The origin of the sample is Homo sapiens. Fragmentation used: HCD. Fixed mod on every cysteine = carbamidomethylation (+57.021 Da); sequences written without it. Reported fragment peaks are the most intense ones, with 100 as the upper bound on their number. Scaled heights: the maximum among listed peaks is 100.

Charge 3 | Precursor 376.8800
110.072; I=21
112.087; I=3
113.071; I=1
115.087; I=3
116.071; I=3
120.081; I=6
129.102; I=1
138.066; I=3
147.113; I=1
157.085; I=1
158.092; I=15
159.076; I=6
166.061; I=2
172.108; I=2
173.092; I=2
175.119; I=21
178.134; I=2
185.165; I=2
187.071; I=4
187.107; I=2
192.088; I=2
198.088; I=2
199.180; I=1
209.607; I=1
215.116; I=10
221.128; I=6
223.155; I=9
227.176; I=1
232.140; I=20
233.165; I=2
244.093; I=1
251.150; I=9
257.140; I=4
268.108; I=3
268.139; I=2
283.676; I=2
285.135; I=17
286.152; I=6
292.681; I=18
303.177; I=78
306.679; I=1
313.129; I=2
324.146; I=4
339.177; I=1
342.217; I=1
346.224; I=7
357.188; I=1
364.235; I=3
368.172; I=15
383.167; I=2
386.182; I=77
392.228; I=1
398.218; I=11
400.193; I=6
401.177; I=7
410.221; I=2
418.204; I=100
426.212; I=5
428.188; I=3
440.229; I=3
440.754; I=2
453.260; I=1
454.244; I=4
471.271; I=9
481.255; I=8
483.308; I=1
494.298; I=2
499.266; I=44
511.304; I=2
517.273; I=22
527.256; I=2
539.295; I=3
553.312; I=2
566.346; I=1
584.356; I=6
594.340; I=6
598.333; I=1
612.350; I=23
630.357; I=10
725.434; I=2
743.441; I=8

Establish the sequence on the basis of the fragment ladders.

For the precursor at m/z 376.8800 in charge state 3+, the neutral mass is 1127.618 Da.

y ions in order from the C-terminus, measured from water plus a proton (19.018):
y1 175.119: +156.101 = R
y2 232.140: +57.021 = G
y3 303.177: +71.037 = A
y4 418.204: +115.027 = D
y5 517.273: +99.069 = V
y6 630.357: +113.084 = L/I
y7 743.441: +113.084 = L/I
Last y ion to MH+: 385.18 = an open gap

Here is the b series, read from the N-terminus and starting from a proton (1.007):
b 386.182: +385.175 = an open gap
b 499.266: +113.084 = L/I
b 612.350: +113.084 = L/I

These singly charged ions give only part of the sequence: [gap 385.175]LLVDAGR. L stands for leucine or isoleucine, which have the same mass.

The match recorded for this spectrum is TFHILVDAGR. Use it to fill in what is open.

The gap of 385.175 is TFH, calculated 385.175.
Calculated mass 1127.609 Da; observed 1127.618 Da.

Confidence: 0.90
Interpreted peaks:
y4 418.204
y3 303.177
b3 386.182
b4 499.266
b5 612.350
y5 517.273
imm H 110.072
y1 175.119
y2 232.140
internal FH 285.135
b3-H2O 368.172
y1-NH3 158.092
internal FHI 398.218
y2-NH3 215.116
y6 630.357
a4 471.271
internal HI 251.150
internal HI-CO 223.155
b4-H2O 481.255
y7 743.441
y4-NH3 401.177
a5 584.356
b5-H2O 594.340
internal DA-CO 159.076
a2 221.128
y4-H2O 400.193
y3-NH3 286.152
imm F 120.081
internal FH-CO 257.140
internal DA 187.071
internal HIL 364.235
imm R-NH3 112.087
y7-H2O 725.434
internal FHIL 511.304
y8^2+ 440.754
y4^2+ 209.607
internal IL-CO 199.180
internal IL 227.176
internal DAG 244.093
b5^2+ 306.679